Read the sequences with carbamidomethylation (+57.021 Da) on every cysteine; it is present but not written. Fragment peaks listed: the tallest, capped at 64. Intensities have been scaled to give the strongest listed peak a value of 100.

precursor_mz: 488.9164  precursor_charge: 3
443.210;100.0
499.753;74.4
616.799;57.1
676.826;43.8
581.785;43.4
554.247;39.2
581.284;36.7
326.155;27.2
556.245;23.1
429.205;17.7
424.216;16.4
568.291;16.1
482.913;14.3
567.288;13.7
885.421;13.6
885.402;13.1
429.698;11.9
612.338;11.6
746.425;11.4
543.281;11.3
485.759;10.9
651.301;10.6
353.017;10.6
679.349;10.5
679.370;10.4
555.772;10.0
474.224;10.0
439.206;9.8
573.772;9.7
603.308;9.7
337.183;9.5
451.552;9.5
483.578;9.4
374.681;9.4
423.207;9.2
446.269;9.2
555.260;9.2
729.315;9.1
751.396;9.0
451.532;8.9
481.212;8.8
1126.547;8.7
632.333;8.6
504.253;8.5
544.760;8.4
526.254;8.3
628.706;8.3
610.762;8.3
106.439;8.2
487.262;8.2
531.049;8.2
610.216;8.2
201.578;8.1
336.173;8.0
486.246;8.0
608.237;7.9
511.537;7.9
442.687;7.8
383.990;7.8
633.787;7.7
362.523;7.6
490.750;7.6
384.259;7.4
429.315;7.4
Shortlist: {"RHEMPPHIYAIT": "firm"}
Mods: none
Formula: C66H101N19O17S
Monoisotopic mass: 1463.7344 Da
Cleavages seen: 8 of 11
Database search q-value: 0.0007
Protein match: Myosin-9 (MYH9, P35579)
Location: 143-154
Neutral mass: 1463.727 Da
Peptide ends: one end was not made by the enzyme
Ion assignments: 443.210: b7 2+; 499.753: b8 2+; 616.799: b10 2+; 581.785: b9 2+ isotope; 554.247: b4; 581.284: b9 2+; 326.155: b5 2+; 482.913: parent-H2O 3+; 885.421: b7; 651.301: b5; 374.681: b6 2+; 423.207: b3; 526.254: a4; 490.750: b8-H2O 2+

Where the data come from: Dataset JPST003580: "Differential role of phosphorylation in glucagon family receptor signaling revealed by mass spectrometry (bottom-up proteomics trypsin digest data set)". This one is from Homo sapiens. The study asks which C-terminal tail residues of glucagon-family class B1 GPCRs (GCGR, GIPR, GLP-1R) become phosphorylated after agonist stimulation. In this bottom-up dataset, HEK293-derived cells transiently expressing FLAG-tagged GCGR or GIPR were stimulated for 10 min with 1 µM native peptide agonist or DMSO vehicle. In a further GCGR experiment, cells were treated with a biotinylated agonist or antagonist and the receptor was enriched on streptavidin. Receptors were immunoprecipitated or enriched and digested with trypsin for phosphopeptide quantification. Conditions of this sample: strain: FreeStyle 293-F; material: cells; treatment: glucagon (1-29); dose: 1 µM; time: 10 min. Peptides were generated by digestion with trypsin.